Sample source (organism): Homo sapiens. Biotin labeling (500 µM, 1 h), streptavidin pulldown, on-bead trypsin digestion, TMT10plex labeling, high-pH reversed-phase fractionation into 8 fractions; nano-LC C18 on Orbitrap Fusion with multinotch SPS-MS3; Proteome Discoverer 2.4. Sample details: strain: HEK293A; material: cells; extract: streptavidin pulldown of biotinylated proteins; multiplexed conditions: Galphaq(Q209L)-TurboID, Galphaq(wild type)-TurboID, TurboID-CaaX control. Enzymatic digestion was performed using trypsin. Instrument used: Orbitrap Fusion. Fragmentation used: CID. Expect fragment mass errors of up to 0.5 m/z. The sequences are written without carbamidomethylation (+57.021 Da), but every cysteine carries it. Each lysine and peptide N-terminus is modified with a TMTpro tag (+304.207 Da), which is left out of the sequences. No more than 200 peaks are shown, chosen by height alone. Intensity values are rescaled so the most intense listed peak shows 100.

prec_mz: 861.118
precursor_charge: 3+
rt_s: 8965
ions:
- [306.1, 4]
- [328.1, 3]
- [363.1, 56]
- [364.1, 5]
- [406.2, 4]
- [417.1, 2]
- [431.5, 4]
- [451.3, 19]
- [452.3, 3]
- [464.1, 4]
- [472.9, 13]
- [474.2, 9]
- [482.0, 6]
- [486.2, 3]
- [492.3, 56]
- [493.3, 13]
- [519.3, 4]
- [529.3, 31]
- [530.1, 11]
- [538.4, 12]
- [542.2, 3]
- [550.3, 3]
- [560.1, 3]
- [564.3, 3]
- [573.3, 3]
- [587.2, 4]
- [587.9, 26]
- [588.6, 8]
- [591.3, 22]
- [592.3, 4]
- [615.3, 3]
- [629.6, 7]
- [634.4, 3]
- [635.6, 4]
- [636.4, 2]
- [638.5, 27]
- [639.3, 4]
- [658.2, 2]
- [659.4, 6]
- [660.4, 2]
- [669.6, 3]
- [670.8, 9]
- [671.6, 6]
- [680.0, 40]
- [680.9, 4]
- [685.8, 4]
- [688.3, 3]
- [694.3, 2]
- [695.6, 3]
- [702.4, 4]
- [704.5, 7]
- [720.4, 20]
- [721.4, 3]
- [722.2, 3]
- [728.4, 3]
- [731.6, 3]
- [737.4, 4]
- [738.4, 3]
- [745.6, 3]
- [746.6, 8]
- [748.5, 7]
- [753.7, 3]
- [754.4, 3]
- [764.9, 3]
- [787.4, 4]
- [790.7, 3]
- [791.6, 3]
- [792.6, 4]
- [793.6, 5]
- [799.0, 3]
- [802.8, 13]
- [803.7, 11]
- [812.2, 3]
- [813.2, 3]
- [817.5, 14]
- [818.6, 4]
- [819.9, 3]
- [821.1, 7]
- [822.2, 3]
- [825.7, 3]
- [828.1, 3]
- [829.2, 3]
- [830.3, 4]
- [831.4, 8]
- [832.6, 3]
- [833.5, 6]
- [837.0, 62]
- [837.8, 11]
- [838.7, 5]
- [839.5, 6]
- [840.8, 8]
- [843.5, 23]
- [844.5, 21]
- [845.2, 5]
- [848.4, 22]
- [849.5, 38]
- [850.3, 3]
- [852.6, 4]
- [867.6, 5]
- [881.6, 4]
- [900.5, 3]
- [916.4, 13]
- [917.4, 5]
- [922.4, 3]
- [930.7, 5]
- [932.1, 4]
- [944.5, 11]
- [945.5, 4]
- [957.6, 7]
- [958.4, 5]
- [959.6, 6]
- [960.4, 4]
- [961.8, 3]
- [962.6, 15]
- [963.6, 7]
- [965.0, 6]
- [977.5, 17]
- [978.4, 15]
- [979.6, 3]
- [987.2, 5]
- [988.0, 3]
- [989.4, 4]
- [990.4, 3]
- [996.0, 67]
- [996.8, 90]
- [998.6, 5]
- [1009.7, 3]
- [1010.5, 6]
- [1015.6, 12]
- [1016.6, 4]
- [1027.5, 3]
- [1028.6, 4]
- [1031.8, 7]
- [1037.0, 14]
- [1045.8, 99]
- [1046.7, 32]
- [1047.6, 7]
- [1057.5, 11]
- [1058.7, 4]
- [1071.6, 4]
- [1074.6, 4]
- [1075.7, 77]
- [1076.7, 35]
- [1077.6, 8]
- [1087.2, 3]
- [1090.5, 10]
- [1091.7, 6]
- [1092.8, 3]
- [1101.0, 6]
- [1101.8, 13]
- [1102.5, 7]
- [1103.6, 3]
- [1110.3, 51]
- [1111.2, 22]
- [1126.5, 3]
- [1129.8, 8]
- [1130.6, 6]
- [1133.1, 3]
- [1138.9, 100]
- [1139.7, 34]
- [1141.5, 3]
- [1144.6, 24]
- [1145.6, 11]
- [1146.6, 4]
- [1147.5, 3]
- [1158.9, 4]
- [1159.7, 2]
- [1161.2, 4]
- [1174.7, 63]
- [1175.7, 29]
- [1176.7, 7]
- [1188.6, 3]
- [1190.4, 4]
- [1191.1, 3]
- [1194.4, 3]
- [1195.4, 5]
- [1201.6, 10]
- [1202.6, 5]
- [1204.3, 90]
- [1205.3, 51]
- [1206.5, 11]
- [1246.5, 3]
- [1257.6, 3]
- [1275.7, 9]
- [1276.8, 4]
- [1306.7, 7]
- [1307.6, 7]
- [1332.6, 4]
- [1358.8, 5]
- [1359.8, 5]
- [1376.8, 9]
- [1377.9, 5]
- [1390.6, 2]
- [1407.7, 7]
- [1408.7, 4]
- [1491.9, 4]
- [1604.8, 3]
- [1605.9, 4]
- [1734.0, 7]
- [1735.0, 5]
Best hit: TLDNLTIVTTDLEQEVEGMR
Conf.: almost certain
Close rivals: none
Chemical formula: C103[13C]7H186N26[15N]2O40S | Calculated monoisotopic mass: 2580.3277 Da | Species: Homo sapiens | Observed mass: 2580.332 Da | Order not fixed by the main ion series: L5-T6, Q14-E15
Marked peaks:
306.1 y2
363.1 y3
364.1 y3 13C
406.2 b1
474.2 y4-H2O
492.3 y4
493.3 y4 13C
519.3 b2
538.4 b7++
573.3 y5-H2O
587.9 b8++
591.3 y5
592.3 y5 13C
634.4 b3
638.5 b9++
680.0 b10-H2O++
720.4 y6 or a4
748.5 b4
802.8 b12++
843.5 b5-H2O
848.4 y7
944.5 b6-H2O
945.5 b6-H2O 13C
962.6 b6
963.6 b6 13C
977.5 y8
996.0 b15++
1045.8 b16++
1075.7 b7
1076.7 b7 13C
1090.5 y9
1110.3 b17++
1129.8 b18-H2O++
1138.9 b18++
1174.7 b8
1175.7 b8 13C
1204.3 b19++
1275.7 b9
1276.8 b9 13C
1306.7 y11
1376.8 b10
1377.9 b10 13C
1407.7 y12
1408.7 y12 13C
1491.9 b11
1604.8 b12
1734.0 b13
1735.0 b13 13C